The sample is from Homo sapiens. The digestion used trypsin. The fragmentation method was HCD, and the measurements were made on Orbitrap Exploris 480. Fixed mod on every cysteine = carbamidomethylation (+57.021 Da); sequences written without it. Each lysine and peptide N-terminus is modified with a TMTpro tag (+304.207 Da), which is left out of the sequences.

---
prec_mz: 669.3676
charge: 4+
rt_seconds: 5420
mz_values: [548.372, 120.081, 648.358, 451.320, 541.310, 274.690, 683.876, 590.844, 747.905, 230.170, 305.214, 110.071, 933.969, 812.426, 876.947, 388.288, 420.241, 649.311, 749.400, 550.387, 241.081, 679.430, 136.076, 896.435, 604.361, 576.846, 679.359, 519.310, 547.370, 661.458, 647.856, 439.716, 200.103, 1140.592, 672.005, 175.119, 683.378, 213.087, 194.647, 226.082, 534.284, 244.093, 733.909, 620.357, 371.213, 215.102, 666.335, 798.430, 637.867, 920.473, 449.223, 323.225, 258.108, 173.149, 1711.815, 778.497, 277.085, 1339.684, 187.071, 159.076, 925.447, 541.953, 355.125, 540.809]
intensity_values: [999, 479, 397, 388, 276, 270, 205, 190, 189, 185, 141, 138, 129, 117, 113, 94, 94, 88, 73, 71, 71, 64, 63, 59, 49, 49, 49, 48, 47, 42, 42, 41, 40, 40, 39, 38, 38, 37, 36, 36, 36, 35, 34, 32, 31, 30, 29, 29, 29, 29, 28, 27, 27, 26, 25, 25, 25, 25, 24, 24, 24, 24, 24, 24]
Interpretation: DNDKVDAQEENFLPK (prob. 99%)
Modified residues: only the fixed ones | Calculated mass: 2673.4431 Da | Intensity explained: 71% | Backbone bonds with an ion: 14 of 14 | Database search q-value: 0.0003 | Protein: Extracellular sulfatase Sulf-2 (SULF2, Q8IWU5) | Location: 424-438 | Species: Homo sapiens | Precursor neutral mass: 2673.441 Da | Stretches of unproven order: none
Annotation:
451.320 → y1
548.372 → y2
274.690 → y2^2+
661.458 → y3
420.241 → b1
534.284 → b2
649.311 → b3
541.310 → b4^2+
590.844 → b5^2+
648.358 → b6^2+
683.876 → b7^2+
747.905 → b8^2+
812.426 → b9^2+
876.947 → b10^2+
933.969 → b11^2+
925.447 → b11-NH3^2+
159.076 → int. DA-CO
187.071 → int. DA
200.103 → int. AQ
215.102 → int. VD
226.082 → int. EN-H2O
244.093 → int. EN
258.108 → int. QE
120.081 → imm F
305.214 → intact tag